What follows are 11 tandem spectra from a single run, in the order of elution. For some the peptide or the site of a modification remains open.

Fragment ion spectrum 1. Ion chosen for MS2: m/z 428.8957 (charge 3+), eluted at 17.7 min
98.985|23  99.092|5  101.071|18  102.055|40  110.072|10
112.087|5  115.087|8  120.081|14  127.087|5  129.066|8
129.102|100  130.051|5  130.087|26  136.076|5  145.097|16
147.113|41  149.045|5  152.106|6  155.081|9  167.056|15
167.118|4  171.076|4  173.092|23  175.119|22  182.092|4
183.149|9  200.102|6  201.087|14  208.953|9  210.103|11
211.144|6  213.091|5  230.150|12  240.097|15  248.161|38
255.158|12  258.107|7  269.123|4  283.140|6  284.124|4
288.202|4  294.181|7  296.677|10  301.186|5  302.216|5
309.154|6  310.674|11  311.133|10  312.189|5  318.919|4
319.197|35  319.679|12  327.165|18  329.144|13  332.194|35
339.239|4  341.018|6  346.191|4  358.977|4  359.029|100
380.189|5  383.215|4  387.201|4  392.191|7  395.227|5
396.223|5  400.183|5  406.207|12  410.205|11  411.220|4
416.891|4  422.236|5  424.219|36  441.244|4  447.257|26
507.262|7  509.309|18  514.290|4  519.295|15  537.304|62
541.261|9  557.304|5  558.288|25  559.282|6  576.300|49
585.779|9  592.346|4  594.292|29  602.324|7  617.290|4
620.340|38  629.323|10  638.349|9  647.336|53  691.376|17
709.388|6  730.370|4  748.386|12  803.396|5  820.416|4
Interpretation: ES(-18.01)KPLTAEQATK
Conf.: 0.65
Not ruled out: E(-18.01)SKPLTAEQATK, probability 0.20
Observed mass: 1283.665 Da
Interpreted peaks (first sequence): 147.113 is y1 | 248.161 is y2 | 319.197 is y3 | 447.257 is y4 | 576.300 is y5 | 647.336 is y6 | 748.386 is y7 | 327.165 is b3 | 424.219 is b4 | 537.304 is b5 | 638.349 is b6 | 319.679 is b6^2+ | 709.388 is b7 | 129.102 is y1-H2O | 130.087 is y1-NH3 | 230.150 is y2-H2O | 301.186 is y3-H2O | 558.288 is y5-H2O | 629.323 is y6-H2O | 730.370 is y7-H2O | 422.236 is y8-H2O^2+ | 309.154 is b3-H2O | 155.081 is b3-H2O^2+ | 406.207 is b4-H2O | 519.295 is b5-H2O | 620.340 is b6-H2O | 310.674 is b6-H2O^2+ | 691.376 is b7-H2O | 346.191 is b7-H2O^2+ | 820.416 is b8-H2O | 102.055 is a1 | 171.076 is a2 | 396.223 is a4 | 509.309 is a5 | 145.097 is internal TA-CO | 173.092 is internal TA | 183.149 is internal PL-CO | 200.102 is internal QA | 201.087 is internal AE | 211.144 is internal PL | 240.097 is internal EQ-H2O | 258.107 is internal EQ | 311.133 is internal AEQ-H2O | 329.144 is internal AEQ | 339.239 is internal KPL | 400.183 is internal AEQA | 101.071 is Imm-Q

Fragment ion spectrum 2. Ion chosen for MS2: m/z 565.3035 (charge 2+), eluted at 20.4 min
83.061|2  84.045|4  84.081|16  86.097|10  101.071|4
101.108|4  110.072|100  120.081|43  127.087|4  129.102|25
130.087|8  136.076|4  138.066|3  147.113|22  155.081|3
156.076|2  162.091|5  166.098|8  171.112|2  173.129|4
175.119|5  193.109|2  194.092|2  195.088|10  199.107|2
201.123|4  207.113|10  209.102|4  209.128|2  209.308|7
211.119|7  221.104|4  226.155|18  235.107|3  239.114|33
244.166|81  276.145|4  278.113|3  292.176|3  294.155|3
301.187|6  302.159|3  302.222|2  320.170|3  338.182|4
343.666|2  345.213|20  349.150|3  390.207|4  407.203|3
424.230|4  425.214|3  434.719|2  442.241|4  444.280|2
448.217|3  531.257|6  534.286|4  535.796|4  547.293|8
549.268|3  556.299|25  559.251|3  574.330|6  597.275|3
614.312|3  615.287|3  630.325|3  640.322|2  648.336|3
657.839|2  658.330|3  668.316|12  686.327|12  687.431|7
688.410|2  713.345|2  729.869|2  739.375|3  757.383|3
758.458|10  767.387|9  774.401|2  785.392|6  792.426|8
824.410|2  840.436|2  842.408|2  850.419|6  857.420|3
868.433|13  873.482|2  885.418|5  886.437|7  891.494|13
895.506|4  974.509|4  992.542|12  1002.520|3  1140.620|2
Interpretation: HTVSW(+3.99)AVTPK
Conf.: 0.90
Modified residues: oxidation to kynurenine on W5 | Matched intensity: 64% | Observed mass: 1128.592 Da
Interpreted peaks: 147.113 is y1 | 244.166 is y2 | 345.213 is y3 | 444.280 is y4 | 792.426 is y7 | 891.494 is y8 | 992.542 is y9 | 239.114 is b2 | 338.182 is b3 | 425.214 is b4 | 615.287 is b5 | 686.327 is b6 | 343.666 is b6^2+ | 785.392 is b7 | 886.437 is b8 | 129.102 is y1-H2O | 130.087 is y1-NH3 | 226.155 is y2-H2O | 873.482 is y8-H2O | 221.104 is b2-H2O | 320.170 is b3-H2O | 407.203 is b4-H2O | 597.275 is b5-H2O | 668.316 is b6-H2O | 767.387 is b7-H2O | 868.433 is b8-H2O | 434.719 is b8-H2O^2+ | 211.119 is a2 | 658.330 is a6 | 556.299 is precursor-H2O^2+ | 171.112 is internal AV | 173.129 is internal TV-CO | 199.107 is internal TP | 201.123 is internal TV | 278.113 is internal SW(+3.99) | 349.150 is internal SW(+3.99)A | 448.217 is internal VSW(+3.99)A | 84.081 is Imm-K-NH3 | 101.108 is Imm-K | 110.072 is Imm-H

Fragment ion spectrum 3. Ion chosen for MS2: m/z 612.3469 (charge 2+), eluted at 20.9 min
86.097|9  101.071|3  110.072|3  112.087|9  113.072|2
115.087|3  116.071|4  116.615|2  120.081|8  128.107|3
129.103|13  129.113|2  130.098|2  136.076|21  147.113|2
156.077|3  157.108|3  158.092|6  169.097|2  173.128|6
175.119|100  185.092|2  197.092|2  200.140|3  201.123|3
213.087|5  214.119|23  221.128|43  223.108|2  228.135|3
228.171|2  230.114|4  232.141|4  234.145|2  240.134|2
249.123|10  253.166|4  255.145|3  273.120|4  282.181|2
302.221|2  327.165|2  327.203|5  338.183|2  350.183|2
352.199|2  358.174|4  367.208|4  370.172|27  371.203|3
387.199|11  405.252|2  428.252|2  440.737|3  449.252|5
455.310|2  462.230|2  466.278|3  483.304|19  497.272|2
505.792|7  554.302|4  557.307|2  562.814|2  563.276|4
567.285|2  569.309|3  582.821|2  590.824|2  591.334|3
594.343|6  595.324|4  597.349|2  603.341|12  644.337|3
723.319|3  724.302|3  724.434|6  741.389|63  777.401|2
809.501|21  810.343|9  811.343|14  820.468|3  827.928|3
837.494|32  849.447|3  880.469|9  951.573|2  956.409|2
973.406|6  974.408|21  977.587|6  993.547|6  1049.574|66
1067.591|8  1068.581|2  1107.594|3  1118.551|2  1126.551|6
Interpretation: VNLRPSGIPDR
Conf.: 0.75
Not ruled out: other, probability 0.25
Observed mass: 1222.679 Da
Interpreted peaks: 175.119 is y1 | 387.199 is y3 | 557.307 is y5 | 644.337 is y6 | 741.389 is y7 | 371.203 is y7^2+ | 449.252 is y8^2+ | 505.792 is y9^2+ | 562.814 is y10^2+ | 214.119 is b2 | 327.203 is b3 | 483.304 is b4 | 837.494 is b8 | 1049.574 is b10 | 157.108 is y1-H2O | 158.092 is y1-NH3 | 273.120 is y2-NH3 | 370.172 is y3-NH3 | 880.469 is y8-NH3 | 440.737 is y8-NH3^2+ | 993.547 is y9-NH3 | 1107.594 is y10-NH3 | 554.302 is y10-NH3^2+ | 197.092 is b2-NH3 | 466.278 is b4-NH3 | 820.468 is b8-NH3 | 455.310 is a4 | 809.501 is a8 | 603.341 is precursor-H2O^2+ | 185.092 is internal PS | 200.140 is internal NL-CO | 213.087 is internal PD | 228.135 is internal NL | 86.097 is Imm-L/I | 112.087 is Imm-R-NH3 | 129.113 is Imm-R

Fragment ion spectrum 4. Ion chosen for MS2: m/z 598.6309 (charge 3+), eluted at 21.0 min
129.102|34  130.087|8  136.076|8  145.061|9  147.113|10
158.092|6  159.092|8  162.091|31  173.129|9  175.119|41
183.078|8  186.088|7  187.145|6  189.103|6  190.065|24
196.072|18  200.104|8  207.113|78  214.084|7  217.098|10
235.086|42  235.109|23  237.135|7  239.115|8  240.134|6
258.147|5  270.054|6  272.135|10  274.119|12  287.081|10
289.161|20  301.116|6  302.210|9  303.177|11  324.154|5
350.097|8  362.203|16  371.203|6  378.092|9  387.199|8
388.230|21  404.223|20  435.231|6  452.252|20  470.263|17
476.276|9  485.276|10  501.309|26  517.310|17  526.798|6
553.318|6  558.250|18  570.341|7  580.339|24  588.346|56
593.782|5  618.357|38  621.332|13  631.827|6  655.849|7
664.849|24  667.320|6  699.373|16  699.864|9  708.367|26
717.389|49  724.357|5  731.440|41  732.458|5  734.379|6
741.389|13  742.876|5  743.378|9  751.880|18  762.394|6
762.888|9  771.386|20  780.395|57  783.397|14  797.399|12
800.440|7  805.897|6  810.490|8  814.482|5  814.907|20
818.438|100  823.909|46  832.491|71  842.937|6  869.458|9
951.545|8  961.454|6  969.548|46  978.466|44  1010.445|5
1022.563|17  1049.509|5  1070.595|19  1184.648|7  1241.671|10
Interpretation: not identified
Observed mass: 1792.871 Da

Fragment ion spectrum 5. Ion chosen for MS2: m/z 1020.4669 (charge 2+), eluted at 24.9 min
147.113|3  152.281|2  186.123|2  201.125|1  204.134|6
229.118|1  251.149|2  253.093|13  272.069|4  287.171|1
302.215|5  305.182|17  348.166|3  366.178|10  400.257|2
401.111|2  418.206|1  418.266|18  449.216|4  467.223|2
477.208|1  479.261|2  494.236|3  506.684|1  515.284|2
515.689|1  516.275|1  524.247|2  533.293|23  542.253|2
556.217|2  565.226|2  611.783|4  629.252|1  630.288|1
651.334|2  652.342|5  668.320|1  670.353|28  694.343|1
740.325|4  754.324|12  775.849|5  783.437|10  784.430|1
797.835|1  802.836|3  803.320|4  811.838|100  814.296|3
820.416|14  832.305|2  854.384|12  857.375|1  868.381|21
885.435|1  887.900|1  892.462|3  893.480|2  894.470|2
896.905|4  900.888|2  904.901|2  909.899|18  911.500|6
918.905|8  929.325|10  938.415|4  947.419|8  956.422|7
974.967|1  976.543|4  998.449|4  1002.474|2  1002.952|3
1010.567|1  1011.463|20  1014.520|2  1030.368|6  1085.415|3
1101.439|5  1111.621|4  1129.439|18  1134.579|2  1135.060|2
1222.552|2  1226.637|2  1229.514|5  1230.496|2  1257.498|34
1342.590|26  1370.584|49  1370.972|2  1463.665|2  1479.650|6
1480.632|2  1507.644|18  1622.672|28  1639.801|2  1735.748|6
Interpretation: C(+57.02)Q(-17.03)EPC(+57.02)RDTVQIHDITGK
Conf.: 0.75
Not ruled out: other, probability 0.25
Observed mass: 2038.919 Da
Interpreted peaks: 147.113 is y1 | 204.134 is y2 | 305.182 is y3 | 418.266 is y4 | 533.293 is y5 | 670.353 is y6 | 783.437 is y7 | 911.500 is y8 | 1010.567 is y9 | 1111.621 is y10 | 1226.637 is y11 | 820.416 is y14^2+ | 272.069 is b2 | 401.111 is b3 | 814.296 is b6 | 929.325 is b7 | 1030.368 is b8 | 515.689 is b8^2+ | 1129.439 is b9 | 565.226 is b9^2+ | 1257.498 is b10 | 629.252 is b10^2+ | 1370.584 is b11 | 1507.644 is b12 | 754.324 is b12^2+ | 1622.672 is b13 | 811.838 is b13^2+ | 1735.748 is b14 | 868.381 is b14^2+ | 918.905 is b15^2+ | 947.419 is b16^2+ | 186.123 is y2-H2O | 287.171 is y3-H2O | 400.257 is y4-H2O | 515.284 is y5-H2O | 652.342 is y6-H2O | 893.480 is y8-H2O | 894.470 is y8-NH3 | 506.684 is b8-H2O^2+ | 556.217 is b9-H2O^2+ | 802.836 is b13-H2O^2+ | 803.320 is b13-NH3^2+ | 909.899 is b15-H2O^2+ | 938.415 is b16-H2O^2+ | 1101.439 is a9 | 1342.590 is a11 | 1479.650 is a12 | 1011.463 is precursor-H2O^2+ | 201.125 is internal TV | 229.118 is internal DI | 251.149 is internal IH | 253.093 is internal HD | 366.178 is internal IHD | 467.223 is internal HDIT | 479.261 is internal IHDI | 494.236 is internal QIHD

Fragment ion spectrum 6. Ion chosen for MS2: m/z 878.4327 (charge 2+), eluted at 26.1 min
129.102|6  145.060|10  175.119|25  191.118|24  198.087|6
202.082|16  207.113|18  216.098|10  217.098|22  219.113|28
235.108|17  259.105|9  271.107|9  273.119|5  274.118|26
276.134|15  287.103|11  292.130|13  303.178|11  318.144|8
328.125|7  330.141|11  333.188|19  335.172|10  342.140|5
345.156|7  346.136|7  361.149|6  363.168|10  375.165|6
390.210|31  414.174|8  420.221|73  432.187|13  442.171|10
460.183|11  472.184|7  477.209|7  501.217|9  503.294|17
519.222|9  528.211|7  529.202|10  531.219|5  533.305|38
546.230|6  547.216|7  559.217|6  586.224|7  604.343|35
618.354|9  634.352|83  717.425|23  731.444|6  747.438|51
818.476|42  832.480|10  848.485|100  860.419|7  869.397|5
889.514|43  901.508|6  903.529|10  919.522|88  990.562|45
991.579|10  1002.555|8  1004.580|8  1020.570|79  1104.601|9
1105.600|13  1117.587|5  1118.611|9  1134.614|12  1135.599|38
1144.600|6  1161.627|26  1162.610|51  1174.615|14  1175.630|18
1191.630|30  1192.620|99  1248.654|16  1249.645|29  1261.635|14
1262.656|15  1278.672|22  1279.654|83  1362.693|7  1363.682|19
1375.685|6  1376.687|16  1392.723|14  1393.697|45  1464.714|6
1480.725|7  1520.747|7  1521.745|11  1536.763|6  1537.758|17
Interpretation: FAGSNSGN(+0.98)TATLTISGTR
Conf.: 0.90
Modified residues: deamidation on N8 | Matched intensity: 55% | From protein: Ig-like domain-containing protein (A0A452SXD3) | Observed mass: 1754.851 Da
Interpreted peaks: 175.119 is y1 | 333.188 is y3 | 420.221 is y4 | 533.305 is y5 | 634.352 is y6 | 747.438 is y7 | 848.485 is y8 | 919.522 is y9 | 1020.570 is y10 | 1135.599 is y11 | 1192.620 is y12 | 1279.654 is y13 | 1393.697 is y14 | 1480.725 is y15 | 1537.758 is y16 | 219.113 is b2 | 276.134 is b3 | 363.168 is b4 | 477.209 is b5 | 901.508 is y9-H2O | 1002.555 is y10-H2O | 1117.587 is y11-H2O | 1174.615 is y12-H2O | 1261.635 is y13-H2O | 1375.685 is y14-H2O | 345.156 is b4-H2O | 460.183 is b5-NH3 | 546.230 is b6-H2O | 547.216 is b6-NH3 | 191.118 is a2 | 335.172 is a4 | 145.060 is internal GS | 198.087 is internal AGS-H2O | 202.082 is internal SN | 216.098 is internal AGS | 259.105 is internal GSN | 330.141 is internal AGSN | 346.136 is internal GSNS

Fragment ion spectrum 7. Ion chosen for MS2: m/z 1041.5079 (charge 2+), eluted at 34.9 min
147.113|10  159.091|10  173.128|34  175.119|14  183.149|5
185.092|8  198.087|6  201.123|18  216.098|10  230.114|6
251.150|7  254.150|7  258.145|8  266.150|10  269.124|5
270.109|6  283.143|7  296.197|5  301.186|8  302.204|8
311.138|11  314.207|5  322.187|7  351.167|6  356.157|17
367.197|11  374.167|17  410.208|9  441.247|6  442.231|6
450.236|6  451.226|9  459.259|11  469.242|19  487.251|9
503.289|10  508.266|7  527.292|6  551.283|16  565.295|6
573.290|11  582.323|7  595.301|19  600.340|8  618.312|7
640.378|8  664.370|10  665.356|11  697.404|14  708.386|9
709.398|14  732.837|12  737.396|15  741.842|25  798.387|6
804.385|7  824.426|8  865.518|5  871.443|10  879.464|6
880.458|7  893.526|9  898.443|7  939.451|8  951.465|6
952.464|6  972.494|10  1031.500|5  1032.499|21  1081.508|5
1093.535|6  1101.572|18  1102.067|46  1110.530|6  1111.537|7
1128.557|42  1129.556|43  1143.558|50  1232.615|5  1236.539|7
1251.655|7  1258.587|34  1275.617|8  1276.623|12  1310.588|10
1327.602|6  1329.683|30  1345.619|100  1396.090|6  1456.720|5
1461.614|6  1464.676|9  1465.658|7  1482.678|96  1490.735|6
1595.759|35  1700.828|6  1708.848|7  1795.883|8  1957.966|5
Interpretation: ASQSLLHSN(+0.98)GNTYLSWFR
Conf.: 0.99
Modified residues: deamidation on N9 | Matched intensity: 57% | Observed mass: 2081.001 Da
Interpreted peaks: 175.119 is y1 | 322.187 is y2 | 508.266 is y3 | 595.301 is y4 | 708.386 is y5 | 871.443 is y6 | 972.494 is y7 | 1143.558 is y9 | 1258.587 is y10 | 1345.619 is y11 | 1482.678 is y12 | 741.842 is y12^2+ | 1595.759 is y13 | 798.387 is y13^2+ | 1708.848 is y14 | 1795.883 is y15 | 898.443 is y15^2+ | 374.167 is b4 | 487.251 is b5 | 600.340 is b6 | 737.396 is b7 | 824.426 is b8 | 939.451 is b9 | 1110.530 is b11 | 1327.602 is y11-H2O | 1464.676 is y12-H2O | 1465.658 is y12-NH3 | 732.837 is y12-H2O^2+ | 269.124 is b3-H2O | 270.109 is b3-NH3 | 356.157 is b4-H2O | 469.242 is b5-H2O | 582.323 is b6-H2O | 459.259 is a5 | 709.398 is a7 | 1032.499 is precursor-H2O^2+ | 173.128 is internal SL-CO | 198.087 is internal SQ-H2O | 201.123 is internal SL | 216.098 is internal SQ | 251.150 is internal LH | 296.197 is internal SLL-H2O | 314.207 is internal SLL | 159.091 is Imm-W | 1111.537 is b11 iso1

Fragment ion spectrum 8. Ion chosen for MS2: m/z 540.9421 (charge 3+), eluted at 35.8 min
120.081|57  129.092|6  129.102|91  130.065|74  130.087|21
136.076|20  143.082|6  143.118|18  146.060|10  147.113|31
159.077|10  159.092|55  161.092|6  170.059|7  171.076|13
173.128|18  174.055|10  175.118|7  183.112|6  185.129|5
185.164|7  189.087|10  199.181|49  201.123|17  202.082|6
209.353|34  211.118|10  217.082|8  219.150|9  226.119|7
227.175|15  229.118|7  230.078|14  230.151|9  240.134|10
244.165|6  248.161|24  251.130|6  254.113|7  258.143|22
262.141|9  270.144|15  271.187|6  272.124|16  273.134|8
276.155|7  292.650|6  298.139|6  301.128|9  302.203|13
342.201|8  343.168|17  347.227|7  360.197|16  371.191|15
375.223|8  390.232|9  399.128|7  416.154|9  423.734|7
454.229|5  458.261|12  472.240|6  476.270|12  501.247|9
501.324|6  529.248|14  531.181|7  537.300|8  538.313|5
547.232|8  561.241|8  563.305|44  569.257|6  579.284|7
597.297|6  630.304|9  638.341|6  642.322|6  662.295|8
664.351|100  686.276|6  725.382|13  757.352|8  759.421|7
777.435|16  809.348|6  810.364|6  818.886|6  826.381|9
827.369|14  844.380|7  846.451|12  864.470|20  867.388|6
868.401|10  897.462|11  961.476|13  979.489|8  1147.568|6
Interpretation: LLDNWDSLTST(+27.99)VTK
Conf.: 0.55
Not ruled out: LLDNWDSLTSTVT(+27.99)K, probability 0.25; other, probability 0.20
Observed mass: 1619.804 Da
Interpreted peaks (first sequence): 147.113 is y1 | 248.161 is y2 | 347.227 is y3 | 476.270 is y4 | 563.305 is y5 | 664.351 is y6 | 777.435 is y7 | 864.470 is y8 | 979.489 is y9 | 227.175 is b2 | 342.201 is b3 | 642.322 is b5 | 757.352 is b6 | 844.380 is b7 | 129.102 is y1-H2O | 130.087 is y1-NH3 | 230.151 is y2-H2O | 458.261 is y4-H2O | 759.421 is y7-H2O | 846.451 is y8-H2O | 423.734 is y8-H2O^2+ | 961.476 is y9-H2O | 1147.568 is y10-H2O | 826.381 is b7-H2O | 199.181 is a2 | 416.154 is internal DNW | 531.181 is internal DNWD | 159.092 is Imm-W

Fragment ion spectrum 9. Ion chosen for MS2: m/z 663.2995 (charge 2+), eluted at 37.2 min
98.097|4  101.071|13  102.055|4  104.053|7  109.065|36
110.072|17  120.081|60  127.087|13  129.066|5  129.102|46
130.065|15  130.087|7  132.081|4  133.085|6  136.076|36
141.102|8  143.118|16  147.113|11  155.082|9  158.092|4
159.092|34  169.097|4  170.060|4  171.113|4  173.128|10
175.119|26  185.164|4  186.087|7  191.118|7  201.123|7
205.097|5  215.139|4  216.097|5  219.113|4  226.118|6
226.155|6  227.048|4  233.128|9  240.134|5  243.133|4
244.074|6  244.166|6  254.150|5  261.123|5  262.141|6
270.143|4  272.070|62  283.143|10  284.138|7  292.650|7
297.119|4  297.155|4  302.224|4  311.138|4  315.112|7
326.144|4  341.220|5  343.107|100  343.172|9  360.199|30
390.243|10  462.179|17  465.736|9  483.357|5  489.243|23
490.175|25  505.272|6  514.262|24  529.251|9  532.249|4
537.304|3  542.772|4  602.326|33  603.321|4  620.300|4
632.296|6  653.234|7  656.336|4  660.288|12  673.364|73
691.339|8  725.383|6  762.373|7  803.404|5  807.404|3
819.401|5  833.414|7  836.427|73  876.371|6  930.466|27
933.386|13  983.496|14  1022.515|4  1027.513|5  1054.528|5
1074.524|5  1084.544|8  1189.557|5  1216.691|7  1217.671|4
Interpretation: C(+57.02)Q(-17.03)AFYALEGQR
Conf.: 0.90
Modified residues: carbamidomethylation on C1 and ammonia loss on Q2 | Matched intensity: 53% | Observed mass: 1324.584 Da
Interpreted peaks: 175.119 is y1 | 360.199 is y3 | 489.243 is y4 | 602.326 is y5 | 673.364 is y6 | 836.427 is y7 | 983.496 is y8 | 1054.528 is y9 | 272.070 is b2 | 343.107 is b3 | 490.175 is b4 | 653.234 is b5 | 158.092 is y1-NH3 | 343.172 is y3-NH3 | 656.336 is y6-NH3 | 819.401 is y7-NH3 | 244.074 is a2 | 315.112 is a3 | 462.179 is a4 | 186.087 is internal GQ | 191.118 is internal AF-CO | 215.139 is internal LE-CO | 219.113 is internal AF | 243.133 is internal LE | 283.143 is internal FY-CO | 311.138 is internal FY | 101.071 is Imm-Q | 102.055 is Imm-E | 120.081 is Imm-F | 136.076 is Imm-Y

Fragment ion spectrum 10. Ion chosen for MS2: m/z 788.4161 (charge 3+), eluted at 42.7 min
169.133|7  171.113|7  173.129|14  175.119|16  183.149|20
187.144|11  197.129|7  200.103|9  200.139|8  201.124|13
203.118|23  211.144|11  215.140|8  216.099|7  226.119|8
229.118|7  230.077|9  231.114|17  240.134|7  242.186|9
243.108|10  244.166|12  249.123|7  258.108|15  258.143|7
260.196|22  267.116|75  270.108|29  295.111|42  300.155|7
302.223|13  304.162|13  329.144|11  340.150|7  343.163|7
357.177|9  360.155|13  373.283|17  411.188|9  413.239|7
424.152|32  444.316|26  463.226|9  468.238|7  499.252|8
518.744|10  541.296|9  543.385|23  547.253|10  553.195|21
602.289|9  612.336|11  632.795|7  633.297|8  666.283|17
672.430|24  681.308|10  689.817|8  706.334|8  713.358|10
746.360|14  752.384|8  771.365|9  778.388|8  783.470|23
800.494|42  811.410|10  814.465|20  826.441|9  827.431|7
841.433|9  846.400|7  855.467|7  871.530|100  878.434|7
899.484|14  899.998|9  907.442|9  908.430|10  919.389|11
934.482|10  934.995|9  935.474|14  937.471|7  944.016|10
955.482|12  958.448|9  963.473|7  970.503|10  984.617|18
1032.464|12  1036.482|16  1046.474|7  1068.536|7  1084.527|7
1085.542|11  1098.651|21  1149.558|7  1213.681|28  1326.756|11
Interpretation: M(+15.99)FEELKNQLDNLAQEVALLK at M+1
Conf.: 0.99
Modified residues: oxidation on M1 | Matched intensity: 57% | Observed mass: 2362.226 Da (M+1 peak)
Interpreted peaks: 260.196 is y2 | 373.283 is y3 | 187.144 is y3^2+ | 444.316 is y4 | 543.385 is y5 | 672.430 is y6 | 800.494 is y7 | 871.530 is y8 | 984.617 is y9 | 1098.651 is y10 | 1213.681 is y11 | 1326.756 is y12 | 295.111 is b2 | 424.152 is b3 | 553.195 is b4 | 666.283 is b5 | 908.430 is b7 | 1036.482 is b8 | 518.744 is b8^2+ | 1149.558 is b9 | 632.795 is b10^2+ | 689.817 is b11^2+ | 746.360 is b12^2+ | 242.186 is y2-H2O | 783.470 is y7-NH3 | 231.114 is b2-CH4SO | 360.155 is b3-CH4SO | 681.308 is b11-NH3^2+ | 267.116 is a2 | 171.113 is internal VA | 200.103 is internal AQ | 201.124 is internal LD-CO | 229.118 is internal LD | 230.077 is internal DN | 243.108 is internal NQ | 258.108 is internal QE | 300.155 is internal EVA | 329.144 is internal AQE | 343.163 is internal LDN | 357.177 is internal QLD | 413.239 is internal EVAL | 633.297 is b10^2+ iso1

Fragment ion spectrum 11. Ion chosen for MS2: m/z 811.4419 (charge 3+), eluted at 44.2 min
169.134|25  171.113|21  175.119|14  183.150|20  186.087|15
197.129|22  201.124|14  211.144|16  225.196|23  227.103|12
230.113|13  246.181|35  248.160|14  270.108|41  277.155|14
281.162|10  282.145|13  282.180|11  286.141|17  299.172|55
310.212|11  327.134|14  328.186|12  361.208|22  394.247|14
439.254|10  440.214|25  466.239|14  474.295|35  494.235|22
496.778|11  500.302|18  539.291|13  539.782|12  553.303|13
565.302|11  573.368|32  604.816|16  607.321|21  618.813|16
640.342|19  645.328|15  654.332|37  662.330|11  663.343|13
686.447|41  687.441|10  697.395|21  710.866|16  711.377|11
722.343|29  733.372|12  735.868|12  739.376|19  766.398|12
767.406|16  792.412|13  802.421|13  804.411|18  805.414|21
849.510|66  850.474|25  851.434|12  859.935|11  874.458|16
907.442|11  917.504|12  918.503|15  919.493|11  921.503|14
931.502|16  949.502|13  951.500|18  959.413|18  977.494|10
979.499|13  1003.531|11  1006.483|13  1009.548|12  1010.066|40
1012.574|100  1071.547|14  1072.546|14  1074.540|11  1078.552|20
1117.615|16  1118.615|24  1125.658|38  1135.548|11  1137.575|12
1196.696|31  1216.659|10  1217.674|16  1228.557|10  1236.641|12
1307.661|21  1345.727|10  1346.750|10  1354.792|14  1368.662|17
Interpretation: no peptide assigned
Observed mass: 2431.304 Da

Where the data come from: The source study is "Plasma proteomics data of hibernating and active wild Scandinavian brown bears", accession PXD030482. Sample origin: Ursus arctos arctos. Experimental condition: material: blood plasma (EDTA); extract: 50K MWCO filter permeate. The enzyme used for digestion was trypsin. Precursors were fragmented using HCD; instrument: Q Exactive HF.